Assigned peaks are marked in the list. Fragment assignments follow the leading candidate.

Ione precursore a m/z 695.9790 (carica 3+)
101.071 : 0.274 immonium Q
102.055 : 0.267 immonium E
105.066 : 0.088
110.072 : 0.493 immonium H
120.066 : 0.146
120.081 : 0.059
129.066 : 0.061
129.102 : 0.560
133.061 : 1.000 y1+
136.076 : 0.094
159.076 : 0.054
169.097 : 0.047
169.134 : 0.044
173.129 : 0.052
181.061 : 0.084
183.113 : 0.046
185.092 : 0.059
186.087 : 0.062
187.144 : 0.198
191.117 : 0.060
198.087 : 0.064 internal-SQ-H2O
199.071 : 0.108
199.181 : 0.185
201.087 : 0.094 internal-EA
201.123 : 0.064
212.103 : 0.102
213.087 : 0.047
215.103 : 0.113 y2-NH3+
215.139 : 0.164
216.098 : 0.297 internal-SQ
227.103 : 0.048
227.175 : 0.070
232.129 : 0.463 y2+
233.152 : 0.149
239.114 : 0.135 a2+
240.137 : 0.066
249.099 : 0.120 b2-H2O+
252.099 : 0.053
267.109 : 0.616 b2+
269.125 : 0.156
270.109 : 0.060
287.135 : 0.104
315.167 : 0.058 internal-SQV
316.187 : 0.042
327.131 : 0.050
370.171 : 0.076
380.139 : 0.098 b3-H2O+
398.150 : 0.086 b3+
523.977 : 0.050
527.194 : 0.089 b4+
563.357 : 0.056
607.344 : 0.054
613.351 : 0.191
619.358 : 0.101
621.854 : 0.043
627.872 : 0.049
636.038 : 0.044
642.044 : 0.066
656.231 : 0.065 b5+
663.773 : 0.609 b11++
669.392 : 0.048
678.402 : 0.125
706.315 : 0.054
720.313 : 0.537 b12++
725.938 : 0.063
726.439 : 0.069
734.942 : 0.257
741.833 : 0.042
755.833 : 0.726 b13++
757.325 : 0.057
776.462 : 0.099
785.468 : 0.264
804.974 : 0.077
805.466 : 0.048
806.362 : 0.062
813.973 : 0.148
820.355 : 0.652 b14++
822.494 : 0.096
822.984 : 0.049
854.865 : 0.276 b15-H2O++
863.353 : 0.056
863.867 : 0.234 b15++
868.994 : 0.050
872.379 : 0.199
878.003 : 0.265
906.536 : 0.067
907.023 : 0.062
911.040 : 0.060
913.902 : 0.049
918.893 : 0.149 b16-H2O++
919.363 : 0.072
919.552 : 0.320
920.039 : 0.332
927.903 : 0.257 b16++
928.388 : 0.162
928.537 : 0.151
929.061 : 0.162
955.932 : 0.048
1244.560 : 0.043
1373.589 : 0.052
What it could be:
1) HEMEEAQERADIAESQVN: confident, 99%
Formula: C83H132N26O35S
Monoisotopic mass: 2084.9069 Da
Intensity explained: 50%
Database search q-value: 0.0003
Precursor neutral mass: 2084.915 Da
Order taken from the database: H1-E2, A6-D11

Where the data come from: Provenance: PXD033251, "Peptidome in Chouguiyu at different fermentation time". Derived from Siniperca chuatsi. Sample conditions: material: fermented fish (Chouguiyu); treatment: spontaneous fermentation; time: 8 days fermentation; extract: peptide extract (0.01 M HCl, ethanol deproteinised). These are peptides measured without any protease digest. MS2 spectra: HCD, acquired on Q Exactive HF.